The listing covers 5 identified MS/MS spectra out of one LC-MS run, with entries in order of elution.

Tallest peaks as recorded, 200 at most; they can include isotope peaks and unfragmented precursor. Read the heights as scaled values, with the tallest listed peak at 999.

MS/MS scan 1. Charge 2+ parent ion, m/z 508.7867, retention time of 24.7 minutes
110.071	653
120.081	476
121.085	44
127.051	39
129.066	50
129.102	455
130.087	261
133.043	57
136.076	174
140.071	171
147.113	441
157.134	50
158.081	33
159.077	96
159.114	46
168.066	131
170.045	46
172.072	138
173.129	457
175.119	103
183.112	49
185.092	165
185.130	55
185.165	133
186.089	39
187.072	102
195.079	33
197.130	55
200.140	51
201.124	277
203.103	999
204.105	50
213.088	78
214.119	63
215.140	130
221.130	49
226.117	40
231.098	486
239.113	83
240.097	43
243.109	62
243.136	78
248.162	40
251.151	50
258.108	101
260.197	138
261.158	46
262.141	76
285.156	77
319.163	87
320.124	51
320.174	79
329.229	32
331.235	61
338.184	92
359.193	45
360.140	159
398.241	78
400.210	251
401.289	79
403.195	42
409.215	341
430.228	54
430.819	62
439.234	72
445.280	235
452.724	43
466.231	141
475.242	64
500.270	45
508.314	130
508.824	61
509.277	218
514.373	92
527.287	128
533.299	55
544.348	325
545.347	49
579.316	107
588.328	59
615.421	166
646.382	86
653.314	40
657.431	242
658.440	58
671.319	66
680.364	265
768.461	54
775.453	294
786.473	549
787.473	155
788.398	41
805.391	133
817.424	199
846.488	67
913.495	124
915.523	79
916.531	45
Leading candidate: TEEIVNALK
ID confidence: almost certain
Modified residues: none; Elemental formula: C44H77N11O16; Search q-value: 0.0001
Fragment matches: 203.103 is a2; 786.473 is y7; 231.098 is b2; 129.102 is y1-H2O; 147.113 is y1; 544.348 is y5; 130.087 is y1-NH3; 657.431 is y6; 445.280 is y4; 360.140 is b3; 787.473 is y7 M+1; 260.197 is y2; 915.523 is y8; 213.088 is b2-H2O; 398.241 is internal IVNA; 285.156 is internal VNA; 331.235 is y3; 658.440 is y6 M+1; 768.461 is y7-H2O; 204.105 is a2 M+1; 545.347 is y5 M+1; 500.270 is prec-NH3^2; 916.531 is y8 M+1

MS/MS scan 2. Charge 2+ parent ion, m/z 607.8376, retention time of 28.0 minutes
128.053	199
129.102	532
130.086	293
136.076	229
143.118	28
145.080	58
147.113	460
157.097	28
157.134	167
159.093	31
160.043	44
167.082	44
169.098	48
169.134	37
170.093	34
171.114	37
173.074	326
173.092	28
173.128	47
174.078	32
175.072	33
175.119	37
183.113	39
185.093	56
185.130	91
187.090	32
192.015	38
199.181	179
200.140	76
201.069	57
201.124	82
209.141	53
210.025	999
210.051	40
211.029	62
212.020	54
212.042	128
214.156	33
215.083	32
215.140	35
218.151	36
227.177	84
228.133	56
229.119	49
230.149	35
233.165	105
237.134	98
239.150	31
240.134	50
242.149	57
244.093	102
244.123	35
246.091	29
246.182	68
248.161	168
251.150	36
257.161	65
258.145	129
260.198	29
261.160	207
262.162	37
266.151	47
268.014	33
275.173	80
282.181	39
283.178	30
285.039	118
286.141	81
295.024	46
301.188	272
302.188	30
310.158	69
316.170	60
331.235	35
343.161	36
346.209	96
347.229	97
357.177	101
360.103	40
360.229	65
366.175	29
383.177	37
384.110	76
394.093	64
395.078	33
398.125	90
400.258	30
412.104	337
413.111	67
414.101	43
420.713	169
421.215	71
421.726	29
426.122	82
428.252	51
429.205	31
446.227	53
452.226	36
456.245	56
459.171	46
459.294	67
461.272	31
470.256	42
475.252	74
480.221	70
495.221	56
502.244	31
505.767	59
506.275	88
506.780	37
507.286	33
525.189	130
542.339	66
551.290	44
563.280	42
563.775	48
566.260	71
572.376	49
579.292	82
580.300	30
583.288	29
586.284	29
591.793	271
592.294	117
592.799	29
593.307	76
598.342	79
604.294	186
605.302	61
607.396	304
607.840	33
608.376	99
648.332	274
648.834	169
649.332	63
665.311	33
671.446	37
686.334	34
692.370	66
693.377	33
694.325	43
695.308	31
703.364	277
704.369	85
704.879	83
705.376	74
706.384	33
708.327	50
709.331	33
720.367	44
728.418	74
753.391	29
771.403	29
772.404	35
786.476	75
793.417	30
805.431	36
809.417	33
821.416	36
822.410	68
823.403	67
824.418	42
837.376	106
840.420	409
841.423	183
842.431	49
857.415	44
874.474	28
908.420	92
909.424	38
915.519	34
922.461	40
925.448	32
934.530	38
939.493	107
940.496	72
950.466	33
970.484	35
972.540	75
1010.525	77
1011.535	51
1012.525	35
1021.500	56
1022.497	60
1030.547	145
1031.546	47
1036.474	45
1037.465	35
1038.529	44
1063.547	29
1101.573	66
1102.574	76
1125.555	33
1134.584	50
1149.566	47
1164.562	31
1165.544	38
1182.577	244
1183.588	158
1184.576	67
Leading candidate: LADEDVIQIAK
ID confidence: highly likely
Modified residues: none; Elemental formula: C53H91N13O19; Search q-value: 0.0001
Fragment matches: 129.102 is y1-H2O; 147.113 is y1; 130.086 is y1-NH3; 157.134 is a2; 1030.547 is y9; 185.130 is b2; 201.124 is y2-NH3; 200.140 is y2-H2O; 1102.574 is y10 M+1; 786.476 is y7; 459.294 is y4; 1101.573 is y10; 572.376 is y5; 1031.546 is y9 M+1; 551.290 is y10^2; 671.446 is y6; 218.151 is y2; 1012.525 is y9-H2O; 331.235 is y3; 915.519 is y8; 607.840 is prec^2; 429.205 is b4

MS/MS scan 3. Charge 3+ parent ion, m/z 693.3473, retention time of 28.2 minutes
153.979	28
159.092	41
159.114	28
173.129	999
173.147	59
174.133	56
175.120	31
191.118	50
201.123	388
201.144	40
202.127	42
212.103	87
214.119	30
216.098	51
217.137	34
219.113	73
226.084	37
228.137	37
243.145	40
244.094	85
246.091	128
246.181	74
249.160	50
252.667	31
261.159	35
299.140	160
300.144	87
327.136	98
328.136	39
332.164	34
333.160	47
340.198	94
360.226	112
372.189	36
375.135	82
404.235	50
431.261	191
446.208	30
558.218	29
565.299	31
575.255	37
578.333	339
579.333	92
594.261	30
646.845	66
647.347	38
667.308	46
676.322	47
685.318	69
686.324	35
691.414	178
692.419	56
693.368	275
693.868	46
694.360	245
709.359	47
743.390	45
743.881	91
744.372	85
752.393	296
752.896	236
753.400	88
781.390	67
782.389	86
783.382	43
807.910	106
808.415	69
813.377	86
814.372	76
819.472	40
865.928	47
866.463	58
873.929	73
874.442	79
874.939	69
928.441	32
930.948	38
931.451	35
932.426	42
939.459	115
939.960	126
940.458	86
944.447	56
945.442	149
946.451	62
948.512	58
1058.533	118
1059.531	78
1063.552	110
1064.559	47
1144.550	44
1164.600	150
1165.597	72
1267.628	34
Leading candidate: SLMNEPNKTDEQIFANVK
ID confidence: almost certain
Modified residues: none; Elemental formula: C89H144N24O31S; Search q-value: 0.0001
Fragment matches: 173.129 is a2; 201.123 is b2; 578.333 is y5; 752.393 is y13^2; 752.896 is y13^2 M+1; 431.261 is y4; 691.414 is y6; 1164.600 is y10; 246.091 is internal MN; 939.960 is y16^2 M+1; 939.459 is y16^2; 360.226 is y3; 1063.552 is y9; 807.910 is y14-H2O^2; 340.198 is internal PNK; 579.333 is y5 M+1; 743.881 is y13-NH3^2; 753.400 is y13^2 M+2; 212.103 is internal PN; 940.458 is y16^2 M+2; 244.094 is internal NE; 375.135 is internal MNE; 246.181 is y2; 219.113 is internal FA; 873.929 is y15^2; 1165.597 is y10 M+1; 685.318 is internal PNKTDE; 808.415 is y14-H2O^2 M+1; 646.845 is y11^2; 948.512 is y8; 174.133 is a2 M+1; 692.419 is y6 M+1; 216.098 is internal NE-CO; 191.118 is internal FA-CO; 1064.559 is y9 M+1; 743.390 is y13-H2O^2; 202.127 is b2 M+1; 243.145 is internal NK; 819.472 is y7; 930.948 is y16-NH3^2; 647.347 is y11^2 M+1; 226.084 is internal NE-H2O; 575.255 is b5; 931.451 is y16-NH3^2 M+1; 261.159 is internal IF; 686.324 is internal PNKTDE M+1; 332.164 is b3; 446.208 is b4; 214.119 is internal NV; 558.218 is b5-NH3

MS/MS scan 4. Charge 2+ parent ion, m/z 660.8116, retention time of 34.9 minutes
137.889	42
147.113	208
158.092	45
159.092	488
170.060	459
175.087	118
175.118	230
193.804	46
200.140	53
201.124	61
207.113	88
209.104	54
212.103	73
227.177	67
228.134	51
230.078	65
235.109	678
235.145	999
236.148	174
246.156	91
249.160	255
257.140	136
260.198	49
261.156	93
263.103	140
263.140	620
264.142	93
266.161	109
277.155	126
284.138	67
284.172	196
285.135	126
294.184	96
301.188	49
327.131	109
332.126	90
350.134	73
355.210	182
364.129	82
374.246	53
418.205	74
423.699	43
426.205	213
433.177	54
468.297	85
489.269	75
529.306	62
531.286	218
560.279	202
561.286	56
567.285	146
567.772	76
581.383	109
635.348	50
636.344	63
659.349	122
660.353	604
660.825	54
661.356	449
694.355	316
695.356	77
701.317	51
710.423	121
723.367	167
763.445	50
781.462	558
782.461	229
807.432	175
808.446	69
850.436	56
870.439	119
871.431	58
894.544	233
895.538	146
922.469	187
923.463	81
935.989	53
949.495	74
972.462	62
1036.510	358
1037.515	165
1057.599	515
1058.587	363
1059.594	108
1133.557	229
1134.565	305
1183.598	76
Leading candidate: DFSTFSFDINK
ID confidence: highly likely
Modified residues: none; Elemental formula: C61H85N13O20; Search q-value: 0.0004
Fragment matches: 235.109 is a2; 147.113 is y1; 723.367 is y6; 263.103 is b2; 870.439 is y7; 261.156 is y2; 332.126 is b3-H2O; 489.269 is y4; 350.134 is b3; 636.344 is y5; 433.177 is b4-H2O; 374.246 is y3
Probable co-eluting peptide: YVYIAELLAHK (2+, m/z 660.37): 263.140 is b2; 284.172 is y2; 355.210 is y3; 426.205 is b3; 468.297 is y4; 581.383 is y5; 710.423 is y6; 781.462 is y7; 894.544 is y8

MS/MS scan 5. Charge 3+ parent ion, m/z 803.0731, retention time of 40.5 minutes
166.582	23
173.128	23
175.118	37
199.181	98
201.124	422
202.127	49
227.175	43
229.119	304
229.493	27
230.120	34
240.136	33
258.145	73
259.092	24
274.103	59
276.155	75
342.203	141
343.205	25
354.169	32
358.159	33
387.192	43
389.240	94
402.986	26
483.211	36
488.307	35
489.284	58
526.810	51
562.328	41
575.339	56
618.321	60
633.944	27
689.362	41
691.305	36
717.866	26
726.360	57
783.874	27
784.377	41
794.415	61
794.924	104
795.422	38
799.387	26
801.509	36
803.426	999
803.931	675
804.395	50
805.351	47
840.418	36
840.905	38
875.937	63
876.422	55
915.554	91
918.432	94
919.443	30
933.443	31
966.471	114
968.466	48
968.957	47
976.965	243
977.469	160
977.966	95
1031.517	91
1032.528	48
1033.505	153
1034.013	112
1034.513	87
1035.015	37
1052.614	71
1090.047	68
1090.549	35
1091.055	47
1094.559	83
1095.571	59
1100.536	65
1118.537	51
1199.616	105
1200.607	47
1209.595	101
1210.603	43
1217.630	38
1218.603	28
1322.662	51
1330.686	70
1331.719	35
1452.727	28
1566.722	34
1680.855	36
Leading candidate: DIILSDALDELDKYNAETVNR
ID confidence: almost certain
Modified residues: none; Elemental formula: C103H167N27O39; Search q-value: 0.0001
Fragment matches: 201.124 is a2; 229.119 is b2; 976.965 is y17^2; 977.469 is y17^2 M+1; 1033.505 is y18^2; 342.203 is b3; 966.471 is y8; 1034.013 is y18^2 M+1; 1209.595 is y10; 199.181 is internal II-CO; 977.966 is y17^2 M+2; 1034.513 is y18^2 M+2; 1094.559 is y9; 1090.047 is y19^2; 875.937 is y15^2; 618.321 is y5; 274.103 is internal SDA; 1095.571 is y9 M+1; 489.284 is y4; 726.360 is y12^2; 1322.662 is y11; 202.127 is a2 M+1; 968.466 is y17-NH3^2; 1091.055 is y19^2 M+2; 227.175 is internal II; 1210.603 is y10 M+1; 784.377 is y13^2 M+1; 689.362 is y6; 175.118 is y1; 1035.015 is y18^2 M+3; 840.418 is y14^2; 1090.549 is y19^2 M+1; 230.120 is b2 M+1; 1566.722 is y13; 358.159 is internal LDE; 933.443 is y16^2; 783.874 is y13^2; 343.205 is b3 M+1

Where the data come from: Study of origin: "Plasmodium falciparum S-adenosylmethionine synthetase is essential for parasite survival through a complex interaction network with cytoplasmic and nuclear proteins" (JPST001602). Sample details: organism: Plasmodium falciparum; strain: NF54; extract: streptavidin pull-down of biotinylated proteins; method: nanoLC-MS/MS Orbitrap Exploris 480 DDA positive mode. The protease used was trypsin. Fragmentation used: HCD.